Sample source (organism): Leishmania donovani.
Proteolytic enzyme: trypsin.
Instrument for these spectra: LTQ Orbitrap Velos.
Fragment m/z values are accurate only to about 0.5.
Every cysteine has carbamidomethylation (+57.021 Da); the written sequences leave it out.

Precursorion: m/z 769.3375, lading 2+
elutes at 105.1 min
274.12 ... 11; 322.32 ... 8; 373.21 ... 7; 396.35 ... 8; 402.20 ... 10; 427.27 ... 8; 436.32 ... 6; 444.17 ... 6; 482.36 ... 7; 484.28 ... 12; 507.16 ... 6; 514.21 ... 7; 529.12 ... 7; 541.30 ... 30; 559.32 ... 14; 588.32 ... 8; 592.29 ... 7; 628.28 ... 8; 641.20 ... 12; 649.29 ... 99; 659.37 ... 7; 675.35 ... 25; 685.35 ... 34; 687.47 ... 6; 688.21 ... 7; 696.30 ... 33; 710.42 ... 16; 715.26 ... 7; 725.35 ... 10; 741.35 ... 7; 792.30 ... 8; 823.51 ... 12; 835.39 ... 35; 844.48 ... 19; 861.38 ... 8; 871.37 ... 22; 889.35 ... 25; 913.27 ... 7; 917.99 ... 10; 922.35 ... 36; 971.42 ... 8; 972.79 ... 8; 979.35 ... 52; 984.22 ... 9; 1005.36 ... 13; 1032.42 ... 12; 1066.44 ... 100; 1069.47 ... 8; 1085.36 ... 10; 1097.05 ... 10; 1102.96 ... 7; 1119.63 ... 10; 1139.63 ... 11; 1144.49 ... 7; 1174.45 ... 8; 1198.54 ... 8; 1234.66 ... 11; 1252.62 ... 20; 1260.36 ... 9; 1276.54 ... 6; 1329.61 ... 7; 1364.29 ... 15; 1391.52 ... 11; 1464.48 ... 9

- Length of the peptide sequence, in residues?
  14 residues in total.

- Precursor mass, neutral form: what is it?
  Subtract 1.00728 from the m/z and multiply the result by 2: 1536.660 Da.

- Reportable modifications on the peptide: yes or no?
  None to report.

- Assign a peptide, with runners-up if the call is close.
  GVEWSGSWGNDDTK
Match confidence: 99%

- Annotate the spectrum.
  444.17 [a4], 541.30 [b5-H2O], 559.32 [b5], 588.32 [a6], 592.29 [y5], 649.29 [y6], 675.35 [a7], 685.35 [b7-H2O], 835.39 [y7], 861.38 [a8], 871.37 [b8-H2O], 889.35 [b8], 922.35 [y8], 979.35 [y9], 1032.42 [a10], 1066.44 [y10], 1252.62 [y11], 1391.52 [b13]

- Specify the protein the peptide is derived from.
  Cysteine_peptidase_Clan_CA_family_C2_putative/Gen eDB:LmjF.04.0450 (LDHU3_20.1510, A0A6J8FBR1), residues 760 to 773; it is shared, with other genes numbering 9.

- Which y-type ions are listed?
  y5, y6, y7, y8, y9, y10 and y11.

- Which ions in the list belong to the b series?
  b5, b8 and b13.

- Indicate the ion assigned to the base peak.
  The annotation at m/z 1066.44 is y10, which stands for the last 10 residues (SGSWGNDDTK), charge 1+.